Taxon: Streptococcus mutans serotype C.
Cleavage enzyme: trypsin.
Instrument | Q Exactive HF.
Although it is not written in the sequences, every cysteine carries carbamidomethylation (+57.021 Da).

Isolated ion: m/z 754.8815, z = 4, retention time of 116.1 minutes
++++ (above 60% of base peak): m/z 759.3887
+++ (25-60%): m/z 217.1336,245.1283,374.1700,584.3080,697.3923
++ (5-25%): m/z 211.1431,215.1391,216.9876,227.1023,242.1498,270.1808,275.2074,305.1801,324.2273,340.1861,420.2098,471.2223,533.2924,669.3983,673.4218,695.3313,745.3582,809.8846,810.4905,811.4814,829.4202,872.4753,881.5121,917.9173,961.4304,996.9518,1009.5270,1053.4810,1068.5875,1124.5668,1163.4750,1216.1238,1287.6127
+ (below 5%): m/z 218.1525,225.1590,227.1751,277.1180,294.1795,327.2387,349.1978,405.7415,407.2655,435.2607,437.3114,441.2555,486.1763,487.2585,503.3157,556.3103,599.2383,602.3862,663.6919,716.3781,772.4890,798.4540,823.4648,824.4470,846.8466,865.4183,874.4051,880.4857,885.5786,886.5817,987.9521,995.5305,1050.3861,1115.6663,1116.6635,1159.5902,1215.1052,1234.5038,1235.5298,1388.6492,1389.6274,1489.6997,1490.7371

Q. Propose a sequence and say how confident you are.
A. TIPFEPILLASSEETTYDHIPEIDSAK 99%

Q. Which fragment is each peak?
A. 218.1525 -> y2 +AK, 305.1801 -> y3 +S, 420.2098 -> y4 +D, 533.2924 -> y5 +I, 759.3887 -> y7 +PE, 872.4753 -> y8 +I, 1009.5270 -> y9 +H, 1124.5668 -> y10 +D, 1287.6127 -> y11 +Y, 1388.6492 -> y12 +T, 1489.6997 -> y13 +T, 745.3582 -> y13 2+, 809.8846 -> y14 2+ +E, 874.4051 -> y15 2+ +E, 917.9173 -> y16 2+ +S, 961.4304 -> y17 2+ +S, 996.9518 -> y18 2+ +A, 1053.4810 -> y19 2+ +L, 1215.1052 -> y22 2+ +PIL, 215.1391 -> b2 +TI, 798.4540 -> b7, 987.9521 -> y18-H2O 2+, 294.1795 -> b3-H2O, 441.2555 -> b4-H2O, 324.2273 -> internal PIL, 340.1861 -> internal EPI, 374.1700 -> internal PFE, 437.3114 -> internal PILL, 471.2223 -> internal PFEP, 584.3080 -> internal PFEPI, 697.3923 -> internal PFEPIL